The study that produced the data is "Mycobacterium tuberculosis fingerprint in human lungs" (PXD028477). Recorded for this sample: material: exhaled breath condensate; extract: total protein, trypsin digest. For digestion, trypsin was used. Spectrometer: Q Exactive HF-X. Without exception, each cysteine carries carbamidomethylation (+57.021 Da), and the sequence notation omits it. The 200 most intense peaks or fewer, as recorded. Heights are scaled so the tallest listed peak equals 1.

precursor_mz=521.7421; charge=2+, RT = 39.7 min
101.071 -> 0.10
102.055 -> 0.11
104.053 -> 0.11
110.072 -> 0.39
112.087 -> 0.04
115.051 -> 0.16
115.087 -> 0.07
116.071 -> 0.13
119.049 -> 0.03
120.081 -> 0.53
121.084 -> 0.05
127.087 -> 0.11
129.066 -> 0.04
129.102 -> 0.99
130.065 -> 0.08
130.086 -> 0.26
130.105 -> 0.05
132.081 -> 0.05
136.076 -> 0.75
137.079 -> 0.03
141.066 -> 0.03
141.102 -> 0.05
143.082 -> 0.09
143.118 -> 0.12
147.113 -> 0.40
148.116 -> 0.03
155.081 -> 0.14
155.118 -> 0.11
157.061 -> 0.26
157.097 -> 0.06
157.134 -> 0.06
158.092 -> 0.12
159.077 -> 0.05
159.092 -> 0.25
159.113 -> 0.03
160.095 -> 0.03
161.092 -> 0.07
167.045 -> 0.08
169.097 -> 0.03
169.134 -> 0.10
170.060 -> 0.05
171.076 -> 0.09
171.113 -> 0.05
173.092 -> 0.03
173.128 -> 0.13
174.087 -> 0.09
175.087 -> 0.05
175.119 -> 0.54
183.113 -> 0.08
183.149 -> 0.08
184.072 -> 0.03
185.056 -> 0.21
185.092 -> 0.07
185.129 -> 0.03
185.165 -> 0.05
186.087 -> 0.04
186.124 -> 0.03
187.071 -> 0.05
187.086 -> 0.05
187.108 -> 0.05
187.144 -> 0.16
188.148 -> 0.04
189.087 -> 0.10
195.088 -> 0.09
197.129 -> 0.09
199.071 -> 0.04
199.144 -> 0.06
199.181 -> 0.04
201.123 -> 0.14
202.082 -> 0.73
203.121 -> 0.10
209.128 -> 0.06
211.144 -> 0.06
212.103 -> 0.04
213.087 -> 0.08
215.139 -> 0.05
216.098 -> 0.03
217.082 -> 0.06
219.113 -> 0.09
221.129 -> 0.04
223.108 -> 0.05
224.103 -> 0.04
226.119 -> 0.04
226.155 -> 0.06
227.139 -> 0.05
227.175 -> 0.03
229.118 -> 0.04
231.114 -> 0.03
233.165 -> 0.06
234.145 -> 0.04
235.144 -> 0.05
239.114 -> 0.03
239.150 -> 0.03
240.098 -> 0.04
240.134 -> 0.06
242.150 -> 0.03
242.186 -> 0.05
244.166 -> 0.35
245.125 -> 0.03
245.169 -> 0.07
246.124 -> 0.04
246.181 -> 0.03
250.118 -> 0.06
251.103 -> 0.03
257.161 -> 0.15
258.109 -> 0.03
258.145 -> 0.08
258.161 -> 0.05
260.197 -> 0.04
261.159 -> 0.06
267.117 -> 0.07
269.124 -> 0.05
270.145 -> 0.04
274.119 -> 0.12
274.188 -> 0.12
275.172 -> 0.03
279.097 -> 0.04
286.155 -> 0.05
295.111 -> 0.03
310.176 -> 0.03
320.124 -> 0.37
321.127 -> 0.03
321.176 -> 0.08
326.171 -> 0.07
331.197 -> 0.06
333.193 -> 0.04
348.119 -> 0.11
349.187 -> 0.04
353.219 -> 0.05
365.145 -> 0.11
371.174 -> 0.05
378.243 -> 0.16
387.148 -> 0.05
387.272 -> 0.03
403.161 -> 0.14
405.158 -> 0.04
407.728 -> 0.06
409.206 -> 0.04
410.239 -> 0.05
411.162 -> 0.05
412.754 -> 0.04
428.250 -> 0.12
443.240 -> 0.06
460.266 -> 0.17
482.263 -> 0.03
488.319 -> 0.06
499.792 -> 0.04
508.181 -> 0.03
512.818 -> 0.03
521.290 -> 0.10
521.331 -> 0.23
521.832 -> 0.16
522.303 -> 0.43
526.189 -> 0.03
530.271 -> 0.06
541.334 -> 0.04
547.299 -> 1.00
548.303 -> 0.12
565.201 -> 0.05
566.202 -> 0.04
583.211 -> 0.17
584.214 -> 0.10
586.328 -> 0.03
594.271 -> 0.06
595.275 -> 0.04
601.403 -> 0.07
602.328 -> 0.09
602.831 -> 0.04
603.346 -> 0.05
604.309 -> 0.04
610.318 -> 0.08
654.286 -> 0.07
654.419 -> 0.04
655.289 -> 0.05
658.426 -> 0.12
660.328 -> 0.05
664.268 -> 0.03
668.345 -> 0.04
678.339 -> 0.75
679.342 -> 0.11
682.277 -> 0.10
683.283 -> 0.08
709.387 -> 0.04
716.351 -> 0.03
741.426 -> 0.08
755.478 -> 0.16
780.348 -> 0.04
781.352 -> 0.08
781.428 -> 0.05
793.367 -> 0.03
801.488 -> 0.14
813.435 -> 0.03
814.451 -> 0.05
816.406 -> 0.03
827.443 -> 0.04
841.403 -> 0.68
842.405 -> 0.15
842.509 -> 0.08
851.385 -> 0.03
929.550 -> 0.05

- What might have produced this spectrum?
  1) SNYMSWVR, 0.99

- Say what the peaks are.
  175.12 y1 +R | 274.19 y2 +V | 460.27 y3 +W | 547.30 y4 +S | 678.34 y5 +M | 841.40 y6 +Y | 202.08 b2 +SN | 365.15 b3 +Y | 158.09 y1-NH3 | 257.16 y2-NH3 | 443.24 y3-NH3 | 530.27 y4-NH3 | 660.33 y5-H2O | 184.07 b2-H2O | 185.06 b2-NH3 | 348.12 b3-NH3 | 174.09 a2 | 387.15 int(MSW-H2O) | 405.16 int(MSW) | 104.05 imm M | 112.09 imm R-NH3 | 136.08 imm Y | 159.09 imm W | 137.08 imm Y iso1 | 160.10 imm W iso1 | 548.30 y4 iso1 | 679.34 y5 iso1 | 842.41 y6 iso1

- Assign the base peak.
  What appears at m/z 547.299 is y4, namely the last 4 residues (SWVR), charge 1+.